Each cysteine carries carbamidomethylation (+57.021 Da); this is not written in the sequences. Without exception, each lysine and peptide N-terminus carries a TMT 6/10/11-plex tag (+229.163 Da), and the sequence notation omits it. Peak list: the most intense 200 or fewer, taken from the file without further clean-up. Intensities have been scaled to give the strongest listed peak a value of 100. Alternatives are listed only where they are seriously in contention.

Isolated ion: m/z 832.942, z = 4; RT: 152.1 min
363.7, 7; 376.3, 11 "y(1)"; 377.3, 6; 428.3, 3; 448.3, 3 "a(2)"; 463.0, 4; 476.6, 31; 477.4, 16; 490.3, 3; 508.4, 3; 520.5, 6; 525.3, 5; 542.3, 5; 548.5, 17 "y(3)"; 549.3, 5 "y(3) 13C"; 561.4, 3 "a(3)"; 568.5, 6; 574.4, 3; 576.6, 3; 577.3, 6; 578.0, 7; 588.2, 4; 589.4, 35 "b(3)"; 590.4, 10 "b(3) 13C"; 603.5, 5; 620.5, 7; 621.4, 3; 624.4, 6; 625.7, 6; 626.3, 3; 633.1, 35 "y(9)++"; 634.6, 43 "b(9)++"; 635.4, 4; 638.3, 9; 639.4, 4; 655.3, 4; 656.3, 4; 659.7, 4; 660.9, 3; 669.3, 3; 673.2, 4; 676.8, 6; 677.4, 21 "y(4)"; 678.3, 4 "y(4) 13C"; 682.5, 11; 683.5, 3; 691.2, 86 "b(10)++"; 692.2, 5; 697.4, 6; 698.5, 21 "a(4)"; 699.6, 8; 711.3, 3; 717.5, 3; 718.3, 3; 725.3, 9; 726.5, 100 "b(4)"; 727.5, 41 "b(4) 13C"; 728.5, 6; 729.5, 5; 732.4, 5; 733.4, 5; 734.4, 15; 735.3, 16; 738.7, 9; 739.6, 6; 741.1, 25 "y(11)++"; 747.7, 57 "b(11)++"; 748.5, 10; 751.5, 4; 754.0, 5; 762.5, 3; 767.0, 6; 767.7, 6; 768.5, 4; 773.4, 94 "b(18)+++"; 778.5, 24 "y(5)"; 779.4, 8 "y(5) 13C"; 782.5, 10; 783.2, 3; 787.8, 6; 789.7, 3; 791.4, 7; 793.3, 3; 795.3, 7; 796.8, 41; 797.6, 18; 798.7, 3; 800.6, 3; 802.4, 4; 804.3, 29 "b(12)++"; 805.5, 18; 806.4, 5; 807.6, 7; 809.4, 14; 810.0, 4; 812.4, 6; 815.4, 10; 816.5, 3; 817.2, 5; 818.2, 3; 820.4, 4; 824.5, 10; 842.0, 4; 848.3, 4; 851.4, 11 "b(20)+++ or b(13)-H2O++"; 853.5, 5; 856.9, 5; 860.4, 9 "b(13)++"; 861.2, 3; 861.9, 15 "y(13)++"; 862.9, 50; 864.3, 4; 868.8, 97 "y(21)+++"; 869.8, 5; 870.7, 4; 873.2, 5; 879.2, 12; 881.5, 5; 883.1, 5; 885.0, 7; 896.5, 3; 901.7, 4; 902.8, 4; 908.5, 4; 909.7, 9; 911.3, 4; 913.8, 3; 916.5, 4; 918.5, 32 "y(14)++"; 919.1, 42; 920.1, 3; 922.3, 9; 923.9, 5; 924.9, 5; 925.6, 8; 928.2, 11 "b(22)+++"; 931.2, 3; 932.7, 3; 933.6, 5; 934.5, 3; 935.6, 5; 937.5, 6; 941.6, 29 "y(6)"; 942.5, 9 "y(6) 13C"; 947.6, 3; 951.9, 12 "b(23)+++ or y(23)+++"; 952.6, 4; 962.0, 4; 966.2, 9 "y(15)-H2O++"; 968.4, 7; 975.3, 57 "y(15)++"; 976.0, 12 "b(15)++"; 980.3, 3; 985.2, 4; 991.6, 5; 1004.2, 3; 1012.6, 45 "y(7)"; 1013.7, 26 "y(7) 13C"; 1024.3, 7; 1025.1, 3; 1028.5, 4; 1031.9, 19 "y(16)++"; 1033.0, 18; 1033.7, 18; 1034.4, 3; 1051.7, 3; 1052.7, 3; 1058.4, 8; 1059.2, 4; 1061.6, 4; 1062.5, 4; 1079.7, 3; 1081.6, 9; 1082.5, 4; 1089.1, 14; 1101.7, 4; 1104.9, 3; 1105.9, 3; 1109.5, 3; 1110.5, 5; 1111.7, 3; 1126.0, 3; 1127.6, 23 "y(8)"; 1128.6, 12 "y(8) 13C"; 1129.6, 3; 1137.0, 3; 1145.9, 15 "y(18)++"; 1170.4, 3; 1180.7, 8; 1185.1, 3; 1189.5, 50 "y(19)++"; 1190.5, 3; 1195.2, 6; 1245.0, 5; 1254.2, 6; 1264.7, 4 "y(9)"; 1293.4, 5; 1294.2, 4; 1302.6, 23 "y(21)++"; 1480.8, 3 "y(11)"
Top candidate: FVIHPESNNLIIIETDHN(deam)AYTEATK
Estimated confidence: fairly high, 95%
PTMs: deamidation on N18
Molecular formula: C144[13C]8H236N34[15N]2O47
Monoisotopic mass: 3327.7393 Da
Matched intensity: 54%
Backbone bonds with an ion: 19 of 24
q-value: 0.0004
Order not shown by the fragments: F1-I3, P5-E6, A23-T24

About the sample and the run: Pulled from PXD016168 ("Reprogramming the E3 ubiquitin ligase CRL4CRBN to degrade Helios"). The sample was sourced from Homo sapiens. Recorded for this sample: run type: fraction series; strain: Jurkat; material: cells; health: T-cell acute lymphoblastic leukemia cell line; time: 4 hours; tmt channels: vehicle (DMSO) x3, ALV1 1 µM, ALV2 1 µM; fraction: 22. The protease here was trypsin. Acquired on Orbitrap Fusion Lumos with CID. Low-resolution MS/MS; allow 0.5 m/z on fragment masses.